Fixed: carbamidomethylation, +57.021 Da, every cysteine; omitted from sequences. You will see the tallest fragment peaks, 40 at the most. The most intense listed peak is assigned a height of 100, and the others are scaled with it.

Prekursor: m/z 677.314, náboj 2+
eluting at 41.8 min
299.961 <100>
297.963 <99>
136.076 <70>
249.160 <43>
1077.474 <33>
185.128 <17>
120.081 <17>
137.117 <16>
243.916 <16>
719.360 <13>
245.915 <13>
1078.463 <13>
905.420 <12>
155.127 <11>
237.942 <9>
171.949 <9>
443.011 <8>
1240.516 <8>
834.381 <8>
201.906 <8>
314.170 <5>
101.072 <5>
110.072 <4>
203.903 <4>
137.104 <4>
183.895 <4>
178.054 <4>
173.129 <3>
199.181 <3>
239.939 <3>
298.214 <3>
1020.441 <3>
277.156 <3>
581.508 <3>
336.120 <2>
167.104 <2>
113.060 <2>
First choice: LYGDADYLEER(+10) (prob. 0.99)
Modified residues: a heavy SILAC label on R11
Explained intensity: 37%
Bonds covered: 8 of 10
From protein: CTP synthase 1 (CTPS1, P17812)
Location: 467-477
Precursor neutral mass: 1352.613 Da
Residues the ladder does not order: Y7-E9
Interpreted peaks: 136.076: imm(Y), 185.128: y(1), 249.160: a(2), 277.156: b(2), 314.170: y(2), 336.120: int YGD, 719.360: y(5), 834.381: y(6), 905.420: y(7), 1020.441: y(8), 1077.474: y(9), 1240.516: y(10)

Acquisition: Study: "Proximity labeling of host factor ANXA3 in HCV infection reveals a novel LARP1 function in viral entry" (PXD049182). Experimental condition: organism: Homo sapiens; hepatitis C virus; strain: Huh7.5; material: cell lysate streptavidin pull-down; extract: biotinylated proteins, streptavidin enrichment, in-gel trypsin digest. Digestion was done with trypsin. The peptide ions were fragmented by HCD; the mass spectrometer was Q Exactive.